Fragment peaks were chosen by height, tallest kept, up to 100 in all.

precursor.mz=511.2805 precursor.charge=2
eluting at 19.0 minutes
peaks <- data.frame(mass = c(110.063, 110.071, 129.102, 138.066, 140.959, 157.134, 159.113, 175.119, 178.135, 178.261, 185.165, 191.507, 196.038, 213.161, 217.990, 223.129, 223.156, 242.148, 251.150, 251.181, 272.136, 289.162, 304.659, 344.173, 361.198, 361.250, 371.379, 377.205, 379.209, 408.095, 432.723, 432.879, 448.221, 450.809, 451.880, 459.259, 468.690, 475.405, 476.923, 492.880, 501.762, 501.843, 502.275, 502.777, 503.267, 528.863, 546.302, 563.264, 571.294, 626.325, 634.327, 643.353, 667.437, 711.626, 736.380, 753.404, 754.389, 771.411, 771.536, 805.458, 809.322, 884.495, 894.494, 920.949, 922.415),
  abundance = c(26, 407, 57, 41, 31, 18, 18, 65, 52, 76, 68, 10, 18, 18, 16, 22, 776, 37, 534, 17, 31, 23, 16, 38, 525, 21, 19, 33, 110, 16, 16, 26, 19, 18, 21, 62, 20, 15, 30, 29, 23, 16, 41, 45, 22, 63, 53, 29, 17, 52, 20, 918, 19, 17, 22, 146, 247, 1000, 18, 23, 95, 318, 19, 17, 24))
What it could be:
* HIQPGTVNR (firm, 99%)
Protein match: Transcriptional repressor p66-beta (GATAD2B, Q8WXI9); Position in protein: 323-331; Observed mass: 1020.546 Da; Order not fixed by the main ion series: G5-T6
Assignments:
* 110.071 = immonium H
* 175.119 = y1
* 223.156 = a2
* 242.148 = internal IQ
* 251.150 = b2
* 272.136 = y2-NH3
* 289.162 = y2
* 361.198 = b3-H2O
* 377.205 = y7-H2O++
* 379.209 = b3
* 502.275 = p-H2O++
* 502.777 = p-H2O++ isotope
* 546.302 = y5
* 626.325 = y6-NH3
* 634.327 = b6
* 643.353 = y6
* 753.404 = y7-H2O
* 754.389 = y7-NH3
* 771.411 = y7
* 884.495 = y8

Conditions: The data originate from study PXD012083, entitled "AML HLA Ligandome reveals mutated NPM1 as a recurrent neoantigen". The sample derives from Homo sapiens. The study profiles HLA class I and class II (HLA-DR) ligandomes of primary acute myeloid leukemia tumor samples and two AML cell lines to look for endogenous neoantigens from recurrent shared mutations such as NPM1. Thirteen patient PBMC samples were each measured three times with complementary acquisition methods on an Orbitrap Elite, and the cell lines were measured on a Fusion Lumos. Digestion protocol: none (no protease). The peptide ions were fragmented by HCD.